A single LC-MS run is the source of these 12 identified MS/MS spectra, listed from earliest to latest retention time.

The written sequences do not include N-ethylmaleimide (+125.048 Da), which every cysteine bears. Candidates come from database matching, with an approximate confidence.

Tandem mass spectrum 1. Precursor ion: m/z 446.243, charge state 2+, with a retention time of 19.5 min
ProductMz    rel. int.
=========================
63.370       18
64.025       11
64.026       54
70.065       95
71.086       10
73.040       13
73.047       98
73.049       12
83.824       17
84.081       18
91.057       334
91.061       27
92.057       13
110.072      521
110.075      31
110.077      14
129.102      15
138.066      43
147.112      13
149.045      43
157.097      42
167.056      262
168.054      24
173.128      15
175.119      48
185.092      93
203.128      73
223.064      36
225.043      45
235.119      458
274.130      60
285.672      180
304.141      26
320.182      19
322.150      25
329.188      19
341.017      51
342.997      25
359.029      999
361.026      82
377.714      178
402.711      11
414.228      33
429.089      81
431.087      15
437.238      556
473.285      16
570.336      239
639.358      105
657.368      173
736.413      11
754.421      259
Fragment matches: 437.238: prec-H2O++; 110.072: H immonium; 235.119: b2+; 754.421: y8+; 570.336: y6+; 285.672: y6++; 377.714: y8++; 657.368: y7+; 639.358: y7-H2O+; 70.065: P immonium; 185.092: int PS; 175.119: y1+; 157.097: int PS-CO; 304.141: b3-H2O+; 322.150: b3+; 329.188: y7++; 320.182: y7-H2O++; 473.285: y5+; 736.413: y8-H2O+
Top candidate: HPSPGAVAR
How sure: 99%
Chemical formula: C38H62N14O11
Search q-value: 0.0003
Order not fixed by the main ion series: G5-A8

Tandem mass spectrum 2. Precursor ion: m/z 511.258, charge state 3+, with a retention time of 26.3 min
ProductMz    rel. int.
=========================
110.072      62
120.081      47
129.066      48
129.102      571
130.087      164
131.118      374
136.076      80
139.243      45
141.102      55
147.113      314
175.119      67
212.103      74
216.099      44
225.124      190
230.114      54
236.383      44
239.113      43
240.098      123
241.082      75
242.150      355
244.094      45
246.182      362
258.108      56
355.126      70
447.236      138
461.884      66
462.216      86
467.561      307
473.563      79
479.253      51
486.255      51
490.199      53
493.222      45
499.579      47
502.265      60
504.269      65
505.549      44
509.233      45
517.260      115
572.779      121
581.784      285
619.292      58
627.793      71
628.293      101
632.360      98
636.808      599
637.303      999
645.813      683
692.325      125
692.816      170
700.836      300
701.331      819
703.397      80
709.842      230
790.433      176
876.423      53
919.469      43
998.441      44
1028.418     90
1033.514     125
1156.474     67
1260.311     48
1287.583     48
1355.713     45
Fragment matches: 637.303: y11-NH3++; 701.331: y12-NH3++; 645.813: y11++; 636.808: y11-H2O++; 129.102: y1-H2O+; 246.182: y2+; 242.150: b2+; 147.113: y1+; 700.836: y12-H2O++; 581.784: y10++; 709.842: y12++; 225.124: b2-NH3+; 790.433: y7+; 130.087: y1-NH3+; 1033.514: y9+; 240.098: int QE-H2O; 572.779: y10-H2O++; 517.260: y9++; 632.360: y5+; 703.397: y6+; 473.563: y12+++; 504.269: y4+; 258.108: int QE; 230.114: int QE-CO; 486.255: y4-H2O+; 244.094: int EN; 216.099: int EN-CO; 919.469: y8+
Top candidate: IQQENESAKEEVK
How sure: 99%
Chemical formula: C63H106N18O26
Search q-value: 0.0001
Source protein: Kinesin heavy chain (Khc, P17210)
Species: Drosophila melanogaster
Order not fixed by the main ion series: none

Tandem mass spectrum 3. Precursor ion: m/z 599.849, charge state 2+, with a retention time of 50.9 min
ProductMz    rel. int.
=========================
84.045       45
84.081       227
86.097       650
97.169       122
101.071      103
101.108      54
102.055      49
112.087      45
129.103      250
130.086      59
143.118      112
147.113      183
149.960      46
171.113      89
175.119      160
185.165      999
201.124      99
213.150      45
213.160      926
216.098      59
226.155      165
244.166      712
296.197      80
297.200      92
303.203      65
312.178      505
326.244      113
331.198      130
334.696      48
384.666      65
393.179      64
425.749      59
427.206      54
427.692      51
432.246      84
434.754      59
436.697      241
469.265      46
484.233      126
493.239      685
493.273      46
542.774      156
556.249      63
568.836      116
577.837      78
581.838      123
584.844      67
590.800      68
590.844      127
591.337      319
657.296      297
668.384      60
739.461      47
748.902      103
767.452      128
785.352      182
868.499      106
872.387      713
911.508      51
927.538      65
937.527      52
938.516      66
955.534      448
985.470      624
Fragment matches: 244.166: y2+; 86.097: L/I immonium; 955.534: b9+; 591.337: prec-NH3++; 129.103: y1-H2O+; 84.081: K-NH3 immonium; 147.113: y1+; 226.155: y2-H2O+; 331.198: y3+; 767.452: b7+; 590.844: prec-H2O++; 868.499: b8+; 432.246: y4+; 927.538: a9+; 668.384: b6+; 434.754: b8++; 425.749: b8-H2O++; 130.086: y1-NH3+; 101.108: K immonium; 937.527: b9-H2O+; 334.696: b6++; 739.461: a7+; 469.265: b9-H2O++; 112.087: R-NH3 immonium
Top candidate: RLLNNGVTSPK
How sure: 99%
Chemical formula: C51H91N17O16
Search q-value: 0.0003
Source protein: Dynein heavy chain, cytoplasmic (Dhc64C, P37276)
Species: Drosophila melanogaster
Order not fixed by the main ion series: R1-G6
Probably mixed in: LVLSQTEDHR [z=2] - 175.119: y1+; 213.160: b2+; 312.178: y2+; 326.244: b3+; 427.206: y3+; 556.249: y4+; 657.296: y5+; 785.352: y6+; 872.387: y7+; 985.470: y8+

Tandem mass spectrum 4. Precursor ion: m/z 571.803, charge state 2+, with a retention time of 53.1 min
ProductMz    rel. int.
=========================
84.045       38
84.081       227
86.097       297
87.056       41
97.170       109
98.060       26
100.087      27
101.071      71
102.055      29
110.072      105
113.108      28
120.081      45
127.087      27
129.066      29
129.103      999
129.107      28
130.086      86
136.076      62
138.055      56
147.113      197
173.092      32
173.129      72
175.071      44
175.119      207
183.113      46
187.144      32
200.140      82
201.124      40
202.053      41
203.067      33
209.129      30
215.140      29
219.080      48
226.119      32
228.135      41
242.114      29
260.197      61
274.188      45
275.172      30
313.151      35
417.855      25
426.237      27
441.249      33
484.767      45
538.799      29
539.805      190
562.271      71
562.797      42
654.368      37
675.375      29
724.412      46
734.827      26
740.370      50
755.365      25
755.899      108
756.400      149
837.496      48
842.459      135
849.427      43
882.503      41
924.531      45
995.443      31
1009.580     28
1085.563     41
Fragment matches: 129.103: y1-H2O+; 86.097: L/I immonium; 84.081: K-NH3 immonium; 147.113: y1+; 539.805: prec-CH4SO++; 110.072: H immonium; 130.086: y1-NH3+; 260.197: y2+; 837.496: y7+; 219.080: b2+; 724.412: y6+; 924.531: y8+; 562.797: prec-H2O++; 87.056: N immonium; 242.114: b3-CH4SO+
Top candidate: AM(ox)SLHVNNLK
How sure: 99%
Chemical formula: C48H83N15O15S
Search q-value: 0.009
Source protein: SD03094p (mop, Q960G3)
Species: Drosophila melanogaster
Order not fixed by the main ion series: A1-M2, H5-N8

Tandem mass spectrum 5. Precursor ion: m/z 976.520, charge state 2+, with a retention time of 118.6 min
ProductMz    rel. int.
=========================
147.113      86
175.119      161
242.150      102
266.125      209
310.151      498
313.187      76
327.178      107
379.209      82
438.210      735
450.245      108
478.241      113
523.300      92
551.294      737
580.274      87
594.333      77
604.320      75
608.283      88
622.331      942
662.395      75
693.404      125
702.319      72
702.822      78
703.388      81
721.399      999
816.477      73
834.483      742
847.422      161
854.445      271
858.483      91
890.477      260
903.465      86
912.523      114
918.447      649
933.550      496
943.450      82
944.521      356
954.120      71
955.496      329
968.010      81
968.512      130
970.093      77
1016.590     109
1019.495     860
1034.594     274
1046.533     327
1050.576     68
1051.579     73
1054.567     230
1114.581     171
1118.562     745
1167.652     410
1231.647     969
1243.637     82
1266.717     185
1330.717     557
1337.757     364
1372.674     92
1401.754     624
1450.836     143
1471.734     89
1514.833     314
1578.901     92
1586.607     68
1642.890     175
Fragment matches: 721.399: b7+; 1231.647: y11+; 622.331: b6+; 1019.495: y9+; 1118.562: y10+; 834.483: b8+; 551.294: b5+; 438.210: b4+; 918.447: y8+; 1401.754: y13+; 1330.717: y12+; 310.151: b3+; 933.550: b9+; 1167.652: y11-CH4SO+; 1337.757: y13-CH4SO+; 944.521: prec-CH4SO++; 955.496: y9-CH4SO+; 1514.833: y14+; 1034.594: b10+; 854.445: y8-CH4SO+; 890.477: y16++; 1054.567: y10-CH4SO+; 266.125: int HQ; 1266.717: y12-CH4SO+; 1642.890: y15+; 175.119: y1+; 1450.836: y14-CH4SO+; 968.512: prec-NH3++ M+1; 693.404: a7+; 1016.590: b10-H2O+; 450.245: int AHQL; 242.150: int QL; 1578.901: y15-CH4SO+; 523.300: a5+; 858.483: y16-CH4SO++; 608.283: y5+; 379.209: int HQL; 968.010: prec-NH3++; 703.388: b7-H2O+; 594.333: a6+; 313.187: int QLA; 604.320: b6-H2O+; 816.477: b8-H2O+
Top candidate: TAHQLAVLVTPNVSQAM(ox)R
How sure: 99%
Chemical formula: C83H142N26O26S
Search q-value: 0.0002
Order not fixed by the main ion series: T1-A2, P11-V13, S14-M17

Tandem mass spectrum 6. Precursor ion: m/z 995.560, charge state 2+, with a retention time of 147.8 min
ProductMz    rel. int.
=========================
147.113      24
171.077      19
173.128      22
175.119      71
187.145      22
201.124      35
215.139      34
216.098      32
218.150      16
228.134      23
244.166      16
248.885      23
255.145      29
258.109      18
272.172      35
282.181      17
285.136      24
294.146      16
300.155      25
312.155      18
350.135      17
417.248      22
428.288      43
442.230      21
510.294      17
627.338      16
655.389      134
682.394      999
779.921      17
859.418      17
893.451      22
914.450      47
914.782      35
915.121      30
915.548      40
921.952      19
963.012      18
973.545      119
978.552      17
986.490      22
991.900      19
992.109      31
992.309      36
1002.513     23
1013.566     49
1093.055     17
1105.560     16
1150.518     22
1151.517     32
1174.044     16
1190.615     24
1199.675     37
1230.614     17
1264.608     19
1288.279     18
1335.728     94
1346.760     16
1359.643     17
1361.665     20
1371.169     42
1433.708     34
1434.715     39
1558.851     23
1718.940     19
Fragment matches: 682.394: y12++; 655.389: y6+; 1335.728: b12+; 175.119: y1+; 272.172: y2+; 201.124: b2+; 215.139: int IT; 255.145: y2-NH3+; 228.134: int NL; 187.145: int IT-CO; 173.128: a2+; 1718.940: b16+; 779.921: y14-NH3++; 627.338: b6+; 1346.760: y12-NH3+
Top candidate: TVITPDPNLRIDQVGVPR
How sure: 90%
Chemical formula: C87H148N26O27
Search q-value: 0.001
Order not fixed by the main ion series: T1-V2, I3-D6, P7-D12, Q13-V16

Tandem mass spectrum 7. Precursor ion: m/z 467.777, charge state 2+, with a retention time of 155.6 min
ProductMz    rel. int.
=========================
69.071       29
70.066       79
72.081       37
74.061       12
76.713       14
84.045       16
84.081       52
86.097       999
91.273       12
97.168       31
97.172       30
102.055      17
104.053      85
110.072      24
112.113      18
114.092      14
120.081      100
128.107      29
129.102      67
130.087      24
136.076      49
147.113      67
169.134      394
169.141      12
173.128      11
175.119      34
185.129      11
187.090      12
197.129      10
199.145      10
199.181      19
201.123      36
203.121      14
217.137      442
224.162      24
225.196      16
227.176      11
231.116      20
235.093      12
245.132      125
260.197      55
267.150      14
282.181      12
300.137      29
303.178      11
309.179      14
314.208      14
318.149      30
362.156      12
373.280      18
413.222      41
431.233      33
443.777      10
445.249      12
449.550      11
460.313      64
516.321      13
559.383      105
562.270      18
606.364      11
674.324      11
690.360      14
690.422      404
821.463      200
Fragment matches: 86.097: L/I immonium; 217.137: a2+; 690.422: y6+; 821.463: y7+; 245.132: b2+; 559.383: y5+; 104.053: M immonium; 129.102: y1-H2O+; 147.113: y1+; 460.313: y4+; 260.197: y2+; 84.081: K-NH3 immonium; 72.081: V immonium; 201.123: int SL; 431.233: int MVSL; 318.149: int MVS; 300.137: int MVS-H2O; 130.087: y1-NH3+; 231.116: int MV; 199.181: int LL-CO; 562.270: b5+; 373.280: y3+; 203.121: int MV-CO; 314.208: int SLL; 362.156: int MMV; 173.128: int SL-CO; 227.176: int LL
Top candidate: IMMVSLLK
How sure: 99%
Chemical formula: C42H79N9O10S2
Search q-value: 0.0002
Source protein: UDP-glucose:glycoprotein glucosyltransferase (Uggt, Q09332)
Species: Drosophila melanogaster
Order not fixed by the main ion series: none

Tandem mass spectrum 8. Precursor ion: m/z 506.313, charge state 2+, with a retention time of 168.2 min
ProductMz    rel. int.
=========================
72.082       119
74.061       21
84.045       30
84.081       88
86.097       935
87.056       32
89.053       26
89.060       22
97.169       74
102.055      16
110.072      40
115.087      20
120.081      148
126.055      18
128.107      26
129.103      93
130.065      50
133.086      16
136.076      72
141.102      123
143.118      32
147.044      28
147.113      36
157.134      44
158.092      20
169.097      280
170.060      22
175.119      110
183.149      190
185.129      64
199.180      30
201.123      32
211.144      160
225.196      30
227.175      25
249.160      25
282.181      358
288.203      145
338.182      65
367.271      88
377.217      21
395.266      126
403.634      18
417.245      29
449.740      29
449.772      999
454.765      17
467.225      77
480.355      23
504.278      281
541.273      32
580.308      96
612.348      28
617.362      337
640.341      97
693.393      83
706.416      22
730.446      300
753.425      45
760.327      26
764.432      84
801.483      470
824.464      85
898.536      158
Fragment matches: 449.772: y8++; 86.097: L/I immonium; 801.483: y7+; 282.181: b3+; 617.362: y5+; 730.446: y6+; 504.278: y4+; 169.097: int PA; 183.149: a2+; 211.144: b2+; 898.536: y8+; 288.203: y2+; 395.266: b4+; 141.102: int PA-CO; 175.119: y1+; 367.271: a4+; 185.129: int AL; 157.134: int AL-CO; 201.123: int LS; 84.045: E-H2O immonium; 199.180: int LL-CO; 417.245: y3+; 227.175: int LL; 706.416: b7-H2O+; 158.092: y1-NH3+; 102.055: E immonium
Top candidate: LPALLSELR
How sure: 99%
Chemical formula: C46H82N12O13
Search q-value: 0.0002
Source protein: Mediator of RNA polymerase II transcription subunit 14 (MED14, Q9W0P8)
Species: Drosophila melanogaster
Order not fixed by the main ion series: none

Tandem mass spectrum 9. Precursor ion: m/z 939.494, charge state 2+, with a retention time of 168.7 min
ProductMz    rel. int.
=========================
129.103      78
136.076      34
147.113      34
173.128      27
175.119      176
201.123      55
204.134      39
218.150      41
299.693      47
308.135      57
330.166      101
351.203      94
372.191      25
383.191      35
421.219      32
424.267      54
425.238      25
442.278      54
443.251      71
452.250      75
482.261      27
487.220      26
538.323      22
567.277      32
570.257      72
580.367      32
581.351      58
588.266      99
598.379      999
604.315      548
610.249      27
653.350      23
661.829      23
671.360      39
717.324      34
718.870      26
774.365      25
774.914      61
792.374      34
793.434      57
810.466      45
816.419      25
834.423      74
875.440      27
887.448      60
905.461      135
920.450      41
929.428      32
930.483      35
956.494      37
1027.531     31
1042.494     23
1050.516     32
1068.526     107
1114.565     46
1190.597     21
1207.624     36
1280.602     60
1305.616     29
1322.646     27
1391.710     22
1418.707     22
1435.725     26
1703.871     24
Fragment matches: 598.379: y5+; 604.315: y10++; 175.119: y1+; 905.461: b8+; 1068.526: b9+; 330.166: b3+; 834.423: b7+; 443.251: b4+; 774.914: y13++; 887.448: b8-H2O+; 1280.602: b11+; 581.351: y5-NH3+; 793.434: y7-NH3+; 201.123: b2+; 424.267: int PAVR; 810.466: y7+; 671.360: b6+; 956.494: y8-NH3+; 1207.624: y10+; 383.191: int DPAV; 930.483: prec-H2O++; 136.076: Y immonium; 1050.516: b9-H2O+; 1027.531: y9-NH3+; 1305.616: y11-NH3+; 1322.646: y11+; 173.128: a2+; 1435.725: y12+; 425.238: b4-H2O+; 816.419: b7-H2O+; 1703.871: b15+; 661.829: y11++; 653.350: b6-H2O+; 538.323: b5-H2O+; 1418.707: y12-NH3+; 1190.597: y10-NH3+
Top candidate: SLELLDYAYPDPAVRR
How sure: 99%
Chemical formula: C85H132N22O26
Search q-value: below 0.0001
Source protein: phosphatidylinositol 3-kinase (Pi3K92E, H1ZY88)
Species: Drosophila melanogaster
Order not fixed by the main ion series: S1-L2, P10-D11, P12-R15

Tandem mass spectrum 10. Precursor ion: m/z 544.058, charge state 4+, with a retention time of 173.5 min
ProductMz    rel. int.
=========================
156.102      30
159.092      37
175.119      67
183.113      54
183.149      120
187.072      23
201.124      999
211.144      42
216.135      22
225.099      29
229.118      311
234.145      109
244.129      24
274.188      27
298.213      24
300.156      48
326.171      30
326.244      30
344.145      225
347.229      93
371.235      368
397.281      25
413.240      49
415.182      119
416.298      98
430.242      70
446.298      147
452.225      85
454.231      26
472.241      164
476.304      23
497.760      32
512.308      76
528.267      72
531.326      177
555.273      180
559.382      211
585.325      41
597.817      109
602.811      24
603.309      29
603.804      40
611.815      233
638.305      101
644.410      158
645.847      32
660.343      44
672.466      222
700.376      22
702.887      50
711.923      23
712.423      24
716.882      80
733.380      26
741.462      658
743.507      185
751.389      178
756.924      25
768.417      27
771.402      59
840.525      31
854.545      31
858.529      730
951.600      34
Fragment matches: 741.462: y6+; 371.235: y6++; 611.815: b10++; 344.145: int DDL; 555.273: b9++; 751.389: b6+; 531.326: y4+; 472.241: int LKDD; 644.410: y5+; 638.305: b5+; 416.298: y3+; 452.225: b4+; 716.882: b12++; 175.119: y1+; 660.343: b11++; 159.092: W immonium; 951.600: y8+; 497.760: b8++; 854.545: y7+; 326.171: int DLP; 225.099: b2+; 603.309: b10-H2O++ M+1; 733.380: b6-H2O+; 712.423: y12++ M+1; 602.811: b10-H2O++; 476.304: y8++; 711.923: y12++
Top candidate: HSVQWLKDDLPLPLDKLR
How sure: 99%
Chemical formula: C100H161N27O27
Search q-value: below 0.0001
Order not fixed by the main ion series: H1-S2, V3-Q4, K7-D8, K16-L17

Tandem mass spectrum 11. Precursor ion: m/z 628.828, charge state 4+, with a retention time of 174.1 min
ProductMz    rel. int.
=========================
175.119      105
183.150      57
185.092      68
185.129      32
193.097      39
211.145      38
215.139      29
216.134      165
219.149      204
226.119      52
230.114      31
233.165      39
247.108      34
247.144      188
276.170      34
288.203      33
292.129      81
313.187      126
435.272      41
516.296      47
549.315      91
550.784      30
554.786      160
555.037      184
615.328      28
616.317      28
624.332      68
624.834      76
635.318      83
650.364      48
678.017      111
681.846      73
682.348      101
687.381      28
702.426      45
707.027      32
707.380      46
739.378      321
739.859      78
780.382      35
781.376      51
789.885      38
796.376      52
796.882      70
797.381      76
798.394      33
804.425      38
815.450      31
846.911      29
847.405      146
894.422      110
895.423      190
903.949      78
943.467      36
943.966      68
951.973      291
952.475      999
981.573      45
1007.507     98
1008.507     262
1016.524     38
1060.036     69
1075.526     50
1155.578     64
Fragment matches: 175.119: y1+; 549.315: y4+; 1060.036: y18-NH3++; 650.364: y5+; 707.380: y6+; 435.272: y3+; 804.425: b7+; 789.885: y13-NH3++; 276.170: b2+; 288.203: y2+; 798.394: y13++
Top candidate: FKTQLGELM(ox)EKLEQNGTNFIR
How sure: 90%
Chemical formula: C110H178N30O35S
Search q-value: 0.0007
Source protein: Myosin heavy chain 95F (jar, Q01989)
Species: Drosophila melanogaster
Order not fixed by the main ion series: F1-K2, T3-E7, M9-N15

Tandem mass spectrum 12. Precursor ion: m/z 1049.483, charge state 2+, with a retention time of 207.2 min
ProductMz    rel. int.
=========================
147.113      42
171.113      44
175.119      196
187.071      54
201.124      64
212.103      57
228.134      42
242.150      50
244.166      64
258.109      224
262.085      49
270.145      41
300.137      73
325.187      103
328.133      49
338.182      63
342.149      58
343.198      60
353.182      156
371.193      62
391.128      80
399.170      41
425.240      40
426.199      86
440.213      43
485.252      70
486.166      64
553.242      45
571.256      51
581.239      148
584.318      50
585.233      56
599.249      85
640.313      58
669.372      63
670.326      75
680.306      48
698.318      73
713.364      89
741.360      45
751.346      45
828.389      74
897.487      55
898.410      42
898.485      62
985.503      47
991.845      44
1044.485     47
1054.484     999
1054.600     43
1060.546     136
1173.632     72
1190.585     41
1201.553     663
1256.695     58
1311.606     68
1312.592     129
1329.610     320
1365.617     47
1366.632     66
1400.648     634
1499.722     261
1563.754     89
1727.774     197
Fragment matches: 1054.484: y8+; 1201.553: y9+; 1400.648: y11+; 1329.610: y10+; 1499.722: y12+; 258.109: b3+; 1727.774: y13+; 175.119: y1+; 353.182: b4-H2O+; 581.239: b5-H2O+; 1312.592: y10-NH3+; 713.364: y5+; 599.249: b5+; 670.326: a6+; 828.389: y6+; 698.318: b6+; 300.137: int CV-CO; 485.252: y3+; 1311.606: y10-H2O+; 338.182: y2+; 371.193: b4+; 343.198: a4+; 342.149: int LC; 187.071: b2+; 571.256: a5+; 584.318: y4+; 242.150: int GAL; 328.133: int CV; 680.306: b6-H2O+; 1044.485: b9+; 741.360: y12-H2O++; 751.346: b7-H2O+; 171.113: int VA; 399.170: int CVA
Top candidate: EGALCVAQFPEDEVFYR
How sure: 99%
Chemical formula: C95H136N22O30S
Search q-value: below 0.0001
Source protein: Protein tudor (tud, P25823)
Species: Drosophila melanogaster
Order not fixed by the main ion series: E1-G2, P10-E11

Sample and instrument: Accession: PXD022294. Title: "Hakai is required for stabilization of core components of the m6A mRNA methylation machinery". Source organism: Drosophila melanogaster. Experimental condition: strain: S2R+; material: cells; genotype: control knockdown (lacZ dsRNA). Cleaved with trypsin. Precursors were fragmented using HCD; instrument: Q Exactive Plus.